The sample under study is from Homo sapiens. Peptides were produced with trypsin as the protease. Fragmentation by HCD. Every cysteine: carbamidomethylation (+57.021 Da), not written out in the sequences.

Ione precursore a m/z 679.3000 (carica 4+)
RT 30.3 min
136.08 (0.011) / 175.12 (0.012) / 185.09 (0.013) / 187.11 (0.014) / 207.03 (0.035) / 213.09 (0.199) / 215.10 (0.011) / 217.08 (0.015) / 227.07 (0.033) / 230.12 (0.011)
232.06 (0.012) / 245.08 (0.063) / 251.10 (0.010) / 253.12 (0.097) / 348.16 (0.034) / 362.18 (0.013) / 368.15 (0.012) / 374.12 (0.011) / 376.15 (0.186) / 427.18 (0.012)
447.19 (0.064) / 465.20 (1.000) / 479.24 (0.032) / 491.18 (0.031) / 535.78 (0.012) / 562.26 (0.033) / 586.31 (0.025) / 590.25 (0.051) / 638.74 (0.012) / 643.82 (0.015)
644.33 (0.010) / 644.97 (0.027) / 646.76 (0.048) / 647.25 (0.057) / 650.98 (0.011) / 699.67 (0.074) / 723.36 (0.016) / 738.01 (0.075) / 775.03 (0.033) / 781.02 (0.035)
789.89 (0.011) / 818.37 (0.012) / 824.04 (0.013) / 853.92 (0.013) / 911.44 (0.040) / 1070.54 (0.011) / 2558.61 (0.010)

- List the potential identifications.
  {"(+42.01)-SDEEDFQDEYKTEVPHHHHHR": "99%"}

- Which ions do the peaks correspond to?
  738.01  y17 3+
699.67  y16 3+
245.08  b2
911.44  y14 2+
781.02  y18 3+
227.07  b2-H2O
479.24  y7 2+
586.31  y4
723.36  y5
217.08  a2
643.82  y10 2+
853.92  y13 2+
362.18  y5 2+
824.04  y19 3+
175.12  y1
136.08  imm Y
374.12  b3

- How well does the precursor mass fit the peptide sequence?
  The theoretical value, m/z 679.2958, yields a relative error of +6.2 ppm.

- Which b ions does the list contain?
  b2 and b3.

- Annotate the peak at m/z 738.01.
  The ion y17 3+ accounts for m/z 738.01: the last 17 residues (DFQDEYKTEVPHHHHHR), charge 3+.